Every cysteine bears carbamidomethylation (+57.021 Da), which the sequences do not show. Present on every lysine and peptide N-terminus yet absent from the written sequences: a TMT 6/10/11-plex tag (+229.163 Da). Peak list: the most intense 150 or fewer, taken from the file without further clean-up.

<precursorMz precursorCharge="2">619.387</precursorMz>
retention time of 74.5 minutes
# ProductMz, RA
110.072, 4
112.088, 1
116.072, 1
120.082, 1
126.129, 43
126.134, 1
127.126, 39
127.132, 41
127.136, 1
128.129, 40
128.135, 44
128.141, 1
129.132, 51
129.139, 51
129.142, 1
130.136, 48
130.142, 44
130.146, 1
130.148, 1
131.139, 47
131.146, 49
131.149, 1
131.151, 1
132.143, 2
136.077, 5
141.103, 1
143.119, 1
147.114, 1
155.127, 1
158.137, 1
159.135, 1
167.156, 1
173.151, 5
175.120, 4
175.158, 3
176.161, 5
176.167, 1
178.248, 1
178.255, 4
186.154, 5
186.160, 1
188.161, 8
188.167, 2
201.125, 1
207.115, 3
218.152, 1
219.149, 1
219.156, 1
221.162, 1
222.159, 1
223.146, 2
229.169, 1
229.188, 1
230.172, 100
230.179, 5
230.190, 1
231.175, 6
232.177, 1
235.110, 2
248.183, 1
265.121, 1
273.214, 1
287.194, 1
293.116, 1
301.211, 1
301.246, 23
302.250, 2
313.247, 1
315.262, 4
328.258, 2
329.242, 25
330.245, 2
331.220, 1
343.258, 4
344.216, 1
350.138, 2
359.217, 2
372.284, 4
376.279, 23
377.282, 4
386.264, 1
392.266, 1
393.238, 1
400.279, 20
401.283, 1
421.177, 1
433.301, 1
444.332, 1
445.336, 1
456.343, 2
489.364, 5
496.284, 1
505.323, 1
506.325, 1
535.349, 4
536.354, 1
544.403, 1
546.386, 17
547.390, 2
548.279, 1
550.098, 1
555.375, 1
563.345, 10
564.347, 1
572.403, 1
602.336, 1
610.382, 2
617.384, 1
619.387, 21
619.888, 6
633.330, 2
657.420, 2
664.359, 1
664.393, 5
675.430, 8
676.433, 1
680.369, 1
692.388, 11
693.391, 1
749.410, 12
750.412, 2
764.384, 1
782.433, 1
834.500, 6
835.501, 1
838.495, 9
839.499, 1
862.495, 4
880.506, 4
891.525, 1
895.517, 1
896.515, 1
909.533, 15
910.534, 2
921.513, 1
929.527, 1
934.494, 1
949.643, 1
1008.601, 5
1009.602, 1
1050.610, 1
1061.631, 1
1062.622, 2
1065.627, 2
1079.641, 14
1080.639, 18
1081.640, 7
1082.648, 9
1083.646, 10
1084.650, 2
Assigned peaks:
376.279,y_1 +K
489.364,y_2 +L
546.386,y_3 +G
675.430,y_4 +E
838.495,y_5 +Y
909.533,y_6 +A
329.242,b_1 +V
400.279,b_2 +A
563.345,b_3 +Y
692.388,b_4 +E
749.410,b_5 +G
862.495,b_6 +L
657.420,y_4-H2O
891.525,y_6-H2O
301.246,a_1
372.284,a_2
535.349,a_3
664.393,a_4
834.500,a_6
610.382,precursor-H2O++
619.387,precursor++
207.115,internal-AY-CO
235.110,internal-AY
265.121,internal-YE-CO
293.116,internal-YE
350.138,internal-YEG
421.177,internal-AYEG
136.077,Y immonium
230.172,tag ion
126.129,reporter ion
126.134,reporter ion
127.126,reporter ion
127.132,reporter ion
127.136,reporter ion
128.129,reporter ion
128.135,reporter ion
128.141,reporter ion
129.132,reporter ion
129.139,reporter ion
129.142,reporter ion
130.136,reporter ion
130.142,reporter ion
130.146,reporter ion
130.148,reporter ion
131.139,reporter ion
131.146,reporter ion
131.149,reporter ion
131.151,reporter ion
231.175,tag ion 13C
232.177,tag ion 13C2
302.250,a_1 13C
330.245,b_1 13C
377.282,y_1 13C
401.283,b_2 13C
536.354,a_3 13C
547.390,y_3 13C
564.347,b_3 13C
619.888,precursor++ 13C
676.433,y_4 13C
693.391,b_4 13C
750.412,b_5 13C
835.501,a_6 13C
839.499,y_5 13C
910.534,y_6 13C
Candidates:
- VAYEGLK [0.99]
Formula: C52[13C]8H98N10[15N]2O15; Theoretical neutral mass: 1236.7484 Da; Intensity explained: 82%; Bond coverage: 6 of 6; Source protein: Peptidoglycan glycosyltransferase (Dhaf_3845, B8FS73); Organism: Desulfitobacterium hafniense; Precursor neutral mass: 1236.759 Da; Residues whose order the peaks leave open: none

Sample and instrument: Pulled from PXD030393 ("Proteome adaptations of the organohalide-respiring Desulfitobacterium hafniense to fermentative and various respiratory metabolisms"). Sample: Desulfitobacterium hafniense DCB-2. Sample details: strain: DCB-2; material: cells; extract: OFF-Gel peptide fraction; fraction: 07. Digestion was done with trypsin. Which instrument and fragmentation? Orbitrap Fusion Lumos and HCD.